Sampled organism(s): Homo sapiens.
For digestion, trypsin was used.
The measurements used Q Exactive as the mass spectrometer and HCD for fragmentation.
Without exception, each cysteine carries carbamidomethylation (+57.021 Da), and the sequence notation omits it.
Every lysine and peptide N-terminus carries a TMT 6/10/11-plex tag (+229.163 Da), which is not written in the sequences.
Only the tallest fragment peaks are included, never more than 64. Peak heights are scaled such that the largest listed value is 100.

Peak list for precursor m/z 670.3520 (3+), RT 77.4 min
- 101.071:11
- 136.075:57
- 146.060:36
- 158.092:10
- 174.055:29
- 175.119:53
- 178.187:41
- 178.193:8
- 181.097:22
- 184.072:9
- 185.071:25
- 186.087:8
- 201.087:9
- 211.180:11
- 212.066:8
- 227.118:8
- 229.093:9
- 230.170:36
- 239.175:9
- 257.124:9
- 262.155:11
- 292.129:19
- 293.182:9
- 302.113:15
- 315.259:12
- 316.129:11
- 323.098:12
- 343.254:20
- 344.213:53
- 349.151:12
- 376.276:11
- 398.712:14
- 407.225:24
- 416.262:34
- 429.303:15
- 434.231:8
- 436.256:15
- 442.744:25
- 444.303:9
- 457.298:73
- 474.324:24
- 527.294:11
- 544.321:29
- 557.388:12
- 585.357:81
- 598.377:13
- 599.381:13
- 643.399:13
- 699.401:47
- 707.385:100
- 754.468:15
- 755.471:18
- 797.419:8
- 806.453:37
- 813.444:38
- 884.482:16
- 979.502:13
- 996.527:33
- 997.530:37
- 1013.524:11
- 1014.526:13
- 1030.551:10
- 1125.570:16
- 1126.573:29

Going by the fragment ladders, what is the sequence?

The precursor has m/z 670.3520 and charge 3+, which gives a neutral mass of 2008.034 Da.

The y series is read from the C-terminus and starts from water plus a proton (19.018):
y1 175.119: +156.101 = R
y? 416.262: +241.143 = a gap consistent with L/I + Q
y? 544.321: +128.059 = Q
y? 707.385: +163.064 = Y
y? 806.453: +99.068 = V
y? 996.527: +190.074 = W(+3.99)
y? 1125.570: +129.043 = E
Whole peptide (MH+) minus the last y ion: 883.47 = a stretch of undetermined residues

b ladder, read from the N-terminal end, beginning with a proton (1.007):
b1 344.213: +343.206 = N with the terminal +229.16
b2 457.298: +113.085 = L/I
b3 585.357: +128.059 = Q
b4 699.401: +114.044 = N
b5 813.444: +114.043 = N
b6 884.482: +71.038 = A
b7 1013.524: +129.042 = E

These steps get as far as NLQNNAEW(+3.99)VYQ[gap 241.143]R, leaving the gaps open. Mass does not tell L from I, so L stands for either.

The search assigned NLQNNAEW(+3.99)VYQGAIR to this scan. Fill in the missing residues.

241.143 Da is GAI, whose residues add up to 241.143.
Total: 2008.033 Da calculated, 2008.034 Da from the precursor.

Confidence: probable, 90%
Annotation: imm Q at 101.07, imm Y at 136.08, y1-NH3+ at 158.09, y1+ at 175.12, internal NA at 186.09, internal AE at 201.09, internal NN at 229.09, cleaved tag at 230.17, internal QGA at 257.12, internal YQ at 292.13, b1+ at 344.21, internal YQG at 349.15, y4+ at 416.26, a2+ at 429.30, b2+ at 457.30, y5-NH3+ at 527.29, y5+ at 544.32, b3+ at 585.36, b4+ at 699.40, y6+ at 707.39, y7+ at 806.45, b5+ at 813.44, b6+ at 884.48, y8-NH3+ at 979.50, y8+ at 996.53, y8+ 13C at 997.53, b7+ at 1013.52, b7+ 13C at 1014.53, y9+ at 1125.57